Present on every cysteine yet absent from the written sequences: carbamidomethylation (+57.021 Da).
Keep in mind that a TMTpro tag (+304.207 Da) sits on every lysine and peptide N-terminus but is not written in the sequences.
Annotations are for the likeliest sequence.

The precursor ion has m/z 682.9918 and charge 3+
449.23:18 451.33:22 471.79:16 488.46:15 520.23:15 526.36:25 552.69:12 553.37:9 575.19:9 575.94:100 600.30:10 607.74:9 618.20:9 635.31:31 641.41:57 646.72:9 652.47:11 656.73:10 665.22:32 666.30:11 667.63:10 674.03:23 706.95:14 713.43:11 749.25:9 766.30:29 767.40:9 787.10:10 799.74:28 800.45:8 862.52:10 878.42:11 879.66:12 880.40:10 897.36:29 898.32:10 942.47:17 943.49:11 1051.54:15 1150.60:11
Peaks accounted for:
mz,ion
449.23,y3
520.23,y4
635.31,y5
766.30,y6
897.36,y7
1051.54,b6
1150.60,b7
575.94,b7^2
641.41,b8^2
706.95,b9^2
618.20,y5-17
749.25,y6-17
880.40,b12^2 or y7-17
767.40,y6+i
898.32,y7+i
Proposed sequence: IEFLDEVMMDACNR, fairly high, 90%
Modifications: only the fixed ones; Chemical formula: C80[13C]7H140N20[15N]2O28S3; Mass error: -0.5 ppm; Intensity explained: 51%; Backbone bonds with an ion: 6 of 13; Protein: Probable D-lactate dehydrogenase, mitochondrial (LDHD, Q86WU2); Protein's organism: Homo sapiens; Residues whose order the peaks leave open: I1-E6, C12-R14

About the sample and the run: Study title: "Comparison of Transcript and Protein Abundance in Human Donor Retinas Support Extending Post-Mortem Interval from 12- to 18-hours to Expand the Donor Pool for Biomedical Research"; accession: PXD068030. The origin of the sample is Homo sapiens. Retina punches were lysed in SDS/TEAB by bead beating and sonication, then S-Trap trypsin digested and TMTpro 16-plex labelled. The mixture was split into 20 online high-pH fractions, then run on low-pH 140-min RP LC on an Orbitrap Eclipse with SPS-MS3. Recorded for this sample: material: retina (macular punch inferior to fovea); mixed in multiplex: post-mortem interval 12 h and 18 h, 7 donors; fraction: high pH fraction 24% acetonitrile. Protein digestion was performed with trypsin. The instrument in this experiment was Orbitrap Eclipse; ions were fragmented by CID. Fragment m/z values are accurate only to about 0.5.